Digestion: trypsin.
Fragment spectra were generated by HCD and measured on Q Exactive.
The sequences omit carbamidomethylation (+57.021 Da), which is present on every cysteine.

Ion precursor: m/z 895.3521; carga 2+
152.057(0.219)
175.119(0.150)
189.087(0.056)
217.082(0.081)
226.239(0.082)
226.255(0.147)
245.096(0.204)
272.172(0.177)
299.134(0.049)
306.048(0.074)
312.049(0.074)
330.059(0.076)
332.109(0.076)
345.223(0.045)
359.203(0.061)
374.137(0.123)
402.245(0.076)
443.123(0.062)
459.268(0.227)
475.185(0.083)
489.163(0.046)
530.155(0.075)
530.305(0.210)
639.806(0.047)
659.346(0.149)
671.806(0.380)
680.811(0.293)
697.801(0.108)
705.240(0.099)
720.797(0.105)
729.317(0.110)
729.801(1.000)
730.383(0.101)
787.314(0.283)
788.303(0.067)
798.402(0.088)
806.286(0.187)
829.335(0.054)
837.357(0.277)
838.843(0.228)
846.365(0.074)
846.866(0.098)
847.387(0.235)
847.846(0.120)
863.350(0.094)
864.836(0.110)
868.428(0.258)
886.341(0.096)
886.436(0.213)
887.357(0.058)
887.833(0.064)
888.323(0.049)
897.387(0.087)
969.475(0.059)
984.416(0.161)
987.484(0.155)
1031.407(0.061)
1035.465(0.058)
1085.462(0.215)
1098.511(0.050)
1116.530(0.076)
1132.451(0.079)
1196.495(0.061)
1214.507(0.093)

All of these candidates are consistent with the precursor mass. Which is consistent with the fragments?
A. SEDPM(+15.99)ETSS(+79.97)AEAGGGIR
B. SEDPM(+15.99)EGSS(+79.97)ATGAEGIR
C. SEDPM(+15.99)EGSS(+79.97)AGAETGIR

Best fit: A

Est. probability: 85%
Alternatives: SEDPM(+15.99)ETS(+79.97)SAEAGGGIR [10%]
Fragment ions (first sequence): y1 (175.12), y3 (345.22), y4 (402.25), y5 (459.27), y6 (530.31), y7 (659.35), y8 (730.38), y9 (897.39), y10 (984.42), y11 (1085.46), y12 (1214.51), y14++ (729.80), y15++ (787.31), b2 (217.08), b3 (332.11), b6 (705.24), b7 (806.29), y10-H3PO4 (886.44), y11-H3PO4 (987.48), y12-H3PO4 (1116.53), y12-H2O (1196.50), y14-H3PO4++ (680.81), y14-CH4SO++ (697.80), y14-H2O++ (720.80), a2 (189.09), p-H3PO4++ (846.37), p-CH4SO++ (863.35), p-H2O++ (886.34), internal PM(+15.99) (245.10), internal PM(+15.99)E (374.14), internal PM(+15.99)ET (475.19), internal EDPM(+15.99) (489.16), p-H3PO4++ isotope (846.87)